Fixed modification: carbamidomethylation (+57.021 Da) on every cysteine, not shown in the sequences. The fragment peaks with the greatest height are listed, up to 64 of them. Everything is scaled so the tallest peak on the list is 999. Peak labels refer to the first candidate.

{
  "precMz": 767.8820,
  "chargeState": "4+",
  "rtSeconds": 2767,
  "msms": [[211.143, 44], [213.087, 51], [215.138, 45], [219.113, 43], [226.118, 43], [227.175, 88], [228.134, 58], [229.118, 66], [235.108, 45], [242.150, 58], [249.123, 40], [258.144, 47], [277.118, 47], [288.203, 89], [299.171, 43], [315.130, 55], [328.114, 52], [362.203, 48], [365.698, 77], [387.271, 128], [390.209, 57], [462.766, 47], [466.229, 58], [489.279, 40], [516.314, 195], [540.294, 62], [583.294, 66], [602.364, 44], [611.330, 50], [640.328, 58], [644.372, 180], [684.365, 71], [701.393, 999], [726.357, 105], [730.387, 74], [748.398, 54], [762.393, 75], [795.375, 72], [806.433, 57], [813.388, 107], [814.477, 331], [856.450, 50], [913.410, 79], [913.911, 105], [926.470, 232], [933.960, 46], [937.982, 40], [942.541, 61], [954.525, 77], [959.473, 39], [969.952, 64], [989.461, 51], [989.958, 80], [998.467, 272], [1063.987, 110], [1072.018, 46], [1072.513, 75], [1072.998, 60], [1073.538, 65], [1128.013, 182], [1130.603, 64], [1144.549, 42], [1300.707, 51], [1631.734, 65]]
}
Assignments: 288.203 y2+, 387.271 y3+, 516.314 y4+, 644.372 y5+, 701.393 y6+, 814.477 y7+, 942.541 y8+, 1130.603 y10+, 1300.707 y12+, 933.960 y17++, 1072.018 y19++, 540.294 b5+, 611.330 b6+, 726.357 b7+, 813.388 b8+, 926.470 b9+, 1073.538 b10+, 1631.734 b15+, 913.410 b17++, 969.952 b18++, 998.467 b19++, 1063.987 b20++, 1128.013 b21++, 684.365 y6-NH3+, 462.766 y8-H2O++, 795.375 b8-H2O+, 989.461 b19-H2O++, 989.958 b19-NH3++, 226.118 int. GPA, 228.134 int. GLG, 229.118 int. EV, 242.150 int. QI, 249.123 int. FE-CO, 277.118 int. FE, 299.171 int. QIG, 315.130 int. NAE, 913.911 b17++ isotope, 1072.513 y19++ isotope
Proposed peptides:
- KGPAWAN(deam)SLFEDNAEHGLGMQIGQEVLR 99%
Modified residues: deamidation on N7; Calculated monoisotopic mass: 3067.4822 Da; Precursor error: +5.4 ppm; Backbone bonds with an ion: 19 of 27; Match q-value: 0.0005; Protein's organism: Roseburia intestinalis; Observed mass: 3067.499 Da

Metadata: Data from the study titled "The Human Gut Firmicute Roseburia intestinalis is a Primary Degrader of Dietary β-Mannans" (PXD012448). Sampled organism(s): Roseburia intestinalis L1-82. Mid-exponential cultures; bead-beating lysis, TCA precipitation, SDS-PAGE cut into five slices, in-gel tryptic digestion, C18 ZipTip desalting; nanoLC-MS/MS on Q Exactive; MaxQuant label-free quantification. Conditions of this sample: strain: L1-82; genome: PRJNA30005; medium: YCFA with 0.5% glucose; time: mid-exponential phase. enzyme=trypsin. The mass spectrometer used was Q Exactive, with HCD as the fragmentation method.